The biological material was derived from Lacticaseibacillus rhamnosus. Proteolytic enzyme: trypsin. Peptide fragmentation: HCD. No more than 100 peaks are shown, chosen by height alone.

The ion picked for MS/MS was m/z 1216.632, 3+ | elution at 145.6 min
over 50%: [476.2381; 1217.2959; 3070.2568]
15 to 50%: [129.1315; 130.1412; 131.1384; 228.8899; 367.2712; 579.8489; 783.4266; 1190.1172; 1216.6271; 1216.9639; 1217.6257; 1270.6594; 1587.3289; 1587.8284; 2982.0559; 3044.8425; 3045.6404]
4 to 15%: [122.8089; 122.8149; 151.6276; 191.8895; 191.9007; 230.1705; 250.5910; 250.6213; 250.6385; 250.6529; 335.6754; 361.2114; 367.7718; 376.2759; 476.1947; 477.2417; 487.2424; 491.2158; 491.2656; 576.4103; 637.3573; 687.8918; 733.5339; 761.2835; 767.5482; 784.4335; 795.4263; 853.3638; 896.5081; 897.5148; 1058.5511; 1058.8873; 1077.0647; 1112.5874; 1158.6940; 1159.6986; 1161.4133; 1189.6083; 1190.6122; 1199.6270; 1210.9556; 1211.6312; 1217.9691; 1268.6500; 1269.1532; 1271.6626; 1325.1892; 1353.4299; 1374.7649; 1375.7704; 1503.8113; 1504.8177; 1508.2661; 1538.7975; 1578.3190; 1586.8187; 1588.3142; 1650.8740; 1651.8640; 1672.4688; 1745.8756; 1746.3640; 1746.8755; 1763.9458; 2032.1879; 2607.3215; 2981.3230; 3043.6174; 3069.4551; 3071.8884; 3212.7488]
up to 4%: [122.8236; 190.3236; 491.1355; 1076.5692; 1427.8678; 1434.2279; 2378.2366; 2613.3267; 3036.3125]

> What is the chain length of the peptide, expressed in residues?
26 residues long.

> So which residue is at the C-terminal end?
Lysine, K.

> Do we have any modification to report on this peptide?
Yes - a TMT 6/10/11-plex tag on the N-terminus, a TMT 6/10/11-plex tag on K25 and a TMT 6/10/11-plex tag on K26.

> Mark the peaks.
b_2 at 476.2381 | precursor(3+) 13C2 at 1217.2959 | precursor(3+) 13C at 1216.9639 | reporter at 129.1315 | reporter at 131.1384 | y_24(2+) 13C2 at 1587.8284 | precursor(3+) 13C3 at 1217.6257 | reporter at 130.1412 | y_24(2+) 13C at 1587.3289 | precursor(3+) at 1216.6271 | y_2(2+) at 367.2712 | y_16(2+) 13C at 1190.1172 | y_5(2+) at 579.8489 | b_10 at 1270.6594 | b_5 at 783.4266 | y_24(2+) at 1586.8187 | y_2 at 733.5339 | intact tag at 230.1705 | b_2 13C at 477.2417 | b_10 13C at 1271.6626 | y_16(2+) at 1189.6083 | y_9 at 1650.8740 | b_8 at 1112.5874 | y_8 at 1503.8113 | b_6 at 896.5081 | y_2(2+) 13C at 367.7718 | precursor-NH3(3+) at 1210.9556 | y_9 13C at 1651.8640 | y_7 at 1374.7649 | b_1 at 361.2114 | b_6 13C at 897.5148 | y_1 at 376.2759 | y_7(2+) at 687.8918 | y_18(2+) at 1268.6500 | y_5 at 1158.6940 | b_5 13C at 784.4335 | y_18(2+) 13C at 1269.1532 | y_10 at 1763.9458 | y_5 13C at 1159.6986 | y_24-NH3(2+) at 1578.3190 | b_9 at 1199.6270 | y_6(2+) at 637.3573 | y_14(2+) 13C at 1077.0647 | y_8 13C at 1504.8177 | y_7 13C at 1375.7704 | y_16(2+) 13C2 at 1190.6122 | y_16 at 2378.2366 | y_14(2+) at 1076.5692

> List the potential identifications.
[TMT6plex]-MDPPILTDSAPEGTTELFETDYFDK[TMT6plex]K[TMT6plex]
Confidence: 0.99

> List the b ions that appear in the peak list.
b1, b2, b5, b6, b8, b9 and b10.

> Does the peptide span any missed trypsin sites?
1; cleavage was missed after K25.

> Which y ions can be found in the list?
y1, y2, y5, y6, y7, y8, y9, y10, y14, y16, y18 and y24.